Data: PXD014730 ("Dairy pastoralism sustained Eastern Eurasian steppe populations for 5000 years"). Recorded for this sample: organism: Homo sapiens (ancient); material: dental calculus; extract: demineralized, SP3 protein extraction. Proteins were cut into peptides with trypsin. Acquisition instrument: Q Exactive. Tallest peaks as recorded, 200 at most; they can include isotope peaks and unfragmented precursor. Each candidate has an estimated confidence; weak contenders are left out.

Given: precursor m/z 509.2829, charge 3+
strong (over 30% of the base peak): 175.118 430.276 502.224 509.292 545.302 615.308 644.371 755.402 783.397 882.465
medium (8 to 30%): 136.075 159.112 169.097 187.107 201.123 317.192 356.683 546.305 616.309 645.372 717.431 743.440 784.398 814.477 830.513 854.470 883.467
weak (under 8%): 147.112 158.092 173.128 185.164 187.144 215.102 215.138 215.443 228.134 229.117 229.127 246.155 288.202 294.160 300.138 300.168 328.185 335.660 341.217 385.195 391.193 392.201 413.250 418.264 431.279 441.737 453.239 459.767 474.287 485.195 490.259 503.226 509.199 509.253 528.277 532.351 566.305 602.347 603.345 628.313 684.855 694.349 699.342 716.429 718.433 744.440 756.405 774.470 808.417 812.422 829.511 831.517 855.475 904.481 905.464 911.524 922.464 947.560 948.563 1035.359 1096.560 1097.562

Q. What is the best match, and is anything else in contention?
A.
1. TRQ[+0.9840]DLPAVVDLAAR | 0.95

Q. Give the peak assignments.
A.
ion	m/z
y1	175.12
y2	246.16
y3	317.19
y4	430.28
y5	545.30
y6	644.37
y7	743.44
y8	814.48
y9	911.52
b4	502.22
b5	615.31
b6²⁺	356.68
b7	783.40
b7²⁺	392.20
b8	882.47
b8²⁺	441.74
b10	1096.56
y1-NH3	158.09
y2-NH3	229.13
y3-NH3	300.17
y4-NH3	413.25
y5-NH3	528.28
b4-NH3	485.20
b6-H2O	694.35
a7	755.40
a8	854.47
int. PA	169.10
int. VD-CO	187.11
int. DL-CO	201.12
int. VD	215.10
int. DL	229.12
int. VDL	328.19
y4 iso1	431.28
b4 iso1	503.23
y5 iso1	546.31
b5 iso1	616.31
y6 iso1	645.37
y7 iso1	744.44
a7 iso1	756.41
b7 iso1	784.40
a8 iso1	855.48
b8 iso1	883.47
b10 iso1	1097.56

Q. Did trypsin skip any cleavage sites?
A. Missed cleavage count: 1; located after R2.

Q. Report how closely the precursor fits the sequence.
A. That is an error of +0.6 ppm, since the calculated m/z is 509.2826.

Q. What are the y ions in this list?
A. y1, y2, y3, y4, y5, y6, y7, y8 and y9.